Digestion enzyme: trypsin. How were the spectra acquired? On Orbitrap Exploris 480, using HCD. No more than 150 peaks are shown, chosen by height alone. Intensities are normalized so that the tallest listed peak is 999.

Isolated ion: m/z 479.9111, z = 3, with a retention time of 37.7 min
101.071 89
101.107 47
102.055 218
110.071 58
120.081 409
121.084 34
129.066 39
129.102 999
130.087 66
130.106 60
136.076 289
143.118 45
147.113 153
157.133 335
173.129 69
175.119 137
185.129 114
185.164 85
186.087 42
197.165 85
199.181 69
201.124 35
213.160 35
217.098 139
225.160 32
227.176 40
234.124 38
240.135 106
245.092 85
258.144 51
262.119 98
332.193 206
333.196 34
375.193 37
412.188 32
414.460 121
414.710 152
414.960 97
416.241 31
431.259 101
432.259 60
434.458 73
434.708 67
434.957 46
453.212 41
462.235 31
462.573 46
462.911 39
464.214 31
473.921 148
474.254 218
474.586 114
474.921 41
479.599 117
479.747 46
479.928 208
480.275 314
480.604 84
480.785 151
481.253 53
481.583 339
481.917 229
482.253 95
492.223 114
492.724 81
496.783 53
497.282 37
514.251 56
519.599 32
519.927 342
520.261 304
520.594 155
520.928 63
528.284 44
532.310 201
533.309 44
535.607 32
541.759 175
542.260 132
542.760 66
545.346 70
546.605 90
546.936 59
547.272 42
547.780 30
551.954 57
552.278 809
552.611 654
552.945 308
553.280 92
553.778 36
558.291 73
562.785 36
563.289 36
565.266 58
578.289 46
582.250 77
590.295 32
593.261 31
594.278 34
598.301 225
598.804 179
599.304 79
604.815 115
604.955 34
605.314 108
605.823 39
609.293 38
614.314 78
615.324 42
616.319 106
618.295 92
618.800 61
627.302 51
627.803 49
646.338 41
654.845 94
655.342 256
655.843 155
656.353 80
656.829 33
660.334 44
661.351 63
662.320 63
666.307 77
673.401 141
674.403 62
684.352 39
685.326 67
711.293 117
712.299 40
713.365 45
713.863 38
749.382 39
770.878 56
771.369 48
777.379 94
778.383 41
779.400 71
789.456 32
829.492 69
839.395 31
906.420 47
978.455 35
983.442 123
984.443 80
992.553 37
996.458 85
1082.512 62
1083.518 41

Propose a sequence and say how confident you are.
  ALEKGDYETVGQK 0.99

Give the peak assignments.
147.113 y1, 332.193 y3, 431.259 y4, 532.310 y5, 661.351 y6, 996.458 y9, 562.785 y10^2, 627.302 y11^2, 185.129 b2, 614.314 b6, 777.379 b7, 906.420 b8, 129.102 y1-18, 130.087 y1-17, 258.144 y2-17, 978.455 y9-18, 618.295 y11-18^2, 157.133 a2, 749.382 a7, 101.071 imm Q, 101.107 imm K, 102.055 imm E, 136.076 imm Y, 130.106 y1-18 isotope, 333.196 y3 isotope, 432.259 y4 isotope, 533.309 y5 isotope, 563.289 y10^2 isotope, 618.800 y11-18^2 isotope, 627.803 y11^2 isotope, 778.383 b7 isotope

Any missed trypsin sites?
It contains 1, located after K4.

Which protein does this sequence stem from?
Galactokinase (HMPREF2531_00771, A0A139LS34, Bacteroides intestinalis), residues 284 to 296; it is shared, with other genes numbering 1.

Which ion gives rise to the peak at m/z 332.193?
m/z: 332.193 | Ion: y3 | Description: the last 3 residues (GQK), charge 1+